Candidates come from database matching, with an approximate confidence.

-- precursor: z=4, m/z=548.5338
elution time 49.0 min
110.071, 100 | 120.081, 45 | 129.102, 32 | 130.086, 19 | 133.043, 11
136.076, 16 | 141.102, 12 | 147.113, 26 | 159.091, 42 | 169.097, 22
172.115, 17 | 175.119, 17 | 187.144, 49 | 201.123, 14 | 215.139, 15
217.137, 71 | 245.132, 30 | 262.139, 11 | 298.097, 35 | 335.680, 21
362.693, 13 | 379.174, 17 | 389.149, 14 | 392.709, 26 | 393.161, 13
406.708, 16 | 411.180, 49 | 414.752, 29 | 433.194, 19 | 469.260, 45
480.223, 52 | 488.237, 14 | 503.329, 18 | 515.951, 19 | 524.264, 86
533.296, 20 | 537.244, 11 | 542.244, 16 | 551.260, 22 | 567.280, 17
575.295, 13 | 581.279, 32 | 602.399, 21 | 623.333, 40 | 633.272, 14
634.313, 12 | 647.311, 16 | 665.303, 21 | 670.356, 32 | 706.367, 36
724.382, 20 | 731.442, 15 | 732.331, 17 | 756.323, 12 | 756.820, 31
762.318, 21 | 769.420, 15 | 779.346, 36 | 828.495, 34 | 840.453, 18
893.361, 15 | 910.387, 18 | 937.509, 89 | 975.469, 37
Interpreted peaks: 147.113 y(1); 503.329 y(4); 602.399 y(5); 731.442 y(6); 828.495 y(7); 414.752 y(7)++; 575.295 b(5); 406.708 b(8)++; 975.469 b(9); 488.237 b(9)++; 581.279 b(10)++; 129.102 y(1)-H2O; 130.086 y(1)-NH3; 136.076 Imm-Y; 159.091 Imm-W
Rank 1: RSTMVGT[Dehydrated]PYWMAPEVVTRK (confidence 0.75); else RST[Dehydrated]MVGTPYWMAPEVVTRK (confidence 0.05)
Precursor neutral mass: 2190.106 Da

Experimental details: The study's record names Homo sapiens and Mus musculus. Mouse cerebellum lysed in 8 M urea, in-solution trypsin digestion, label-free nLC-ESI-MS/MS on Orbitrap Exploris 480; sacsin immunoprecipitation eluates from differentiated SH-SY5Y cells analysed on Q Exactive HF. Conditions of this sample: strain: C57BL/6; material: cerebellum; genotype: wild type; extract: whole tissue lysate (8 M urea); method: Orbitrap Exploris 480. The peptides come from proteins digested with trypsin. Fragment ions were generated by HCD.